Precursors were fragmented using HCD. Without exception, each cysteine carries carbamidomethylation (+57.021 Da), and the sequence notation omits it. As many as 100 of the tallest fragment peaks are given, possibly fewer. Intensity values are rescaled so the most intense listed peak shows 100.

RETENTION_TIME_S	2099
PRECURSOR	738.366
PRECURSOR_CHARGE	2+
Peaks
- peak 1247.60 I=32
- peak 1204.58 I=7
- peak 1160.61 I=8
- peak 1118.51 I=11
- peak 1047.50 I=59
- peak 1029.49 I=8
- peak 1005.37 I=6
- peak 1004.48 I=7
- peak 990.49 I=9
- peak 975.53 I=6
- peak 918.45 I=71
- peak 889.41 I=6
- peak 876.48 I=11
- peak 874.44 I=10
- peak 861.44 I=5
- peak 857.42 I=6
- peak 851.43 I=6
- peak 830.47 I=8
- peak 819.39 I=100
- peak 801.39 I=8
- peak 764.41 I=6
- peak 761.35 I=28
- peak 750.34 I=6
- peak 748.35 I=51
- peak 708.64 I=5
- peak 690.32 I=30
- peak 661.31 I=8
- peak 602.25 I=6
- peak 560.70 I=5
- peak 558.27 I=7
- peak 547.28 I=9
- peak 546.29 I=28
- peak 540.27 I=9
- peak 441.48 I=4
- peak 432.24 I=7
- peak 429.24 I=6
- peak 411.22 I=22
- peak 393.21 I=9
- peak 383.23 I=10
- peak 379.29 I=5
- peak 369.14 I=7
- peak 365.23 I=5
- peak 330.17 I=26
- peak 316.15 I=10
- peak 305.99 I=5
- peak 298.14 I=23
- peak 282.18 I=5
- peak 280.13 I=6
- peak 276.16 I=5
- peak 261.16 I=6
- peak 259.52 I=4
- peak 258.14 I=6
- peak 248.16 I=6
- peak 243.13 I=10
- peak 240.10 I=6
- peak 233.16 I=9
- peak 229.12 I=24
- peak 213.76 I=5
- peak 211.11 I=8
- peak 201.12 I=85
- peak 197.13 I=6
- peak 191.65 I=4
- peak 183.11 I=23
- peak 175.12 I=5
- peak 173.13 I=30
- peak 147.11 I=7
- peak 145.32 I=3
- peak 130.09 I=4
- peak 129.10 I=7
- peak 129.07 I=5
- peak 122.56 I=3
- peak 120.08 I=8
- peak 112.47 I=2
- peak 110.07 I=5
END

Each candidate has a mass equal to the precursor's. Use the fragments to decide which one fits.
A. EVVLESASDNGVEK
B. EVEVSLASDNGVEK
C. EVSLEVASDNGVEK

Select C (EVSLEVASDNGVEK). For the b and y ions, the match counts are 9 for A, 9 for B and 14 for C.

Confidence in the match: almost certain
Identified fragments: 147.11 is y1 | 276.16 is y2 | 432.24 is y4 | 546.29 is y5 | 661.31 is y6 | 748.35 is y7 | 819.39 is y8 | 918.45 is y9 | 1047.50 is y10 | 1247.60 is y12 | 229.12 is b2 | 316.15 is b3 | 429.24 is b4 | 558.27 is b5 | 129.10 is y1-18 | 130.09 is y1-17 | 258.14 is y2-18 | 1029.49 is y10-18 | 211.11 is b2-18 | 298.14 is b3-18 | 411.22 is b4-18 | 540.27 is b5-18 | 201.12 is a2 | 243.13 is LE internal | 330.17 is SLE internal